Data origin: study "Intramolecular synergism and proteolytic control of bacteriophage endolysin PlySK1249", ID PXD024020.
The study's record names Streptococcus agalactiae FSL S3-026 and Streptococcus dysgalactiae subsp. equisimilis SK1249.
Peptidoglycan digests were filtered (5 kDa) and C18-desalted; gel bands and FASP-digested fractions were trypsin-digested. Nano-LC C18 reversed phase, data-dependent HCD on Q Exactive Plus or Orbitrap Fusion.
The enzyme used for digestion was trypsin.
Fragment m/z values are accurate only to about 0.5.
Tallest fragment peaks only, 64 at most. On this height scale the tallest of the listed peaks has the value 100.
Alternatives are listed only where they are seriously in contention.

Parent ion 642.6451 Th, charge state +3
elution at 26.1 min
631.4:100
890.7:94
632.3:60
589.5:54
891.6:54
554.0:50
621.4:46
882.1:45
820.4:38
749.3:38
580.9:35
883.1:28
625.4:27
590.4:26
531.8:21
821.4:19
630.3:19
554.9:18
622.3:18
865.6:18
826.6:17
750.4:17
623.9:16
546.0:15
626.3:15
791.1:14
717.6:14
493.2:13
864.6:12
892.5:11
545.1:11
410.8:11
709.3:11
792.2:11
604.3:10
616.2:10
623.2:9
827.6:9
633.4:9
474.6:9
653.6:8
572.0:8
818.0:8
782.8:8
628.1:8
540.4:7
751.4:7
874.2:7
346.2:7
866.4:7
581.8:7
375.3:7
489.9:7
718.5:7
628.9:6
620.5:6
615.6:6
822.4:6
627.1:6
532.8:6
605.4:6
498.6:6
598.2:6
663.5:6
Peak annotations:
346.2 → y3 +AQK
493.2 → y4 +M(ox)
621.4 → y5 +Q
749.3 → y6 +Q
375.3 → y6^2
820.4 → y7 +A
410.8 → y7^2
474.6 → y8^2 +Q
531.8 → y9^2 +N
663.5 → b6
489.9 → b9^2 +SNN
554.0 → b10^2 +Q
589.5 → b11^2 +A
653.6 → b12^2 +Q
717.6 → b13^2 +Q
791.1 → b14^2 +M(ox)
826.6 → b15^2 +A
890.7 → b16^2 +Q
864.6 → y15^2 or b8
622.3 → y5 isotope
821.4 → y7 isotope
Likeliest peptide: VVNHVNSNNQAQQM(ox)AQK (confidence 99%)
Modified residues: oxidation on M14 | Cleavages seen: 10 of 16 | Neutral mass: 1924.913 Da | Cleavage: one end was not made by the enzyme | Order not shown by the fragments: V1-N6, S7-N8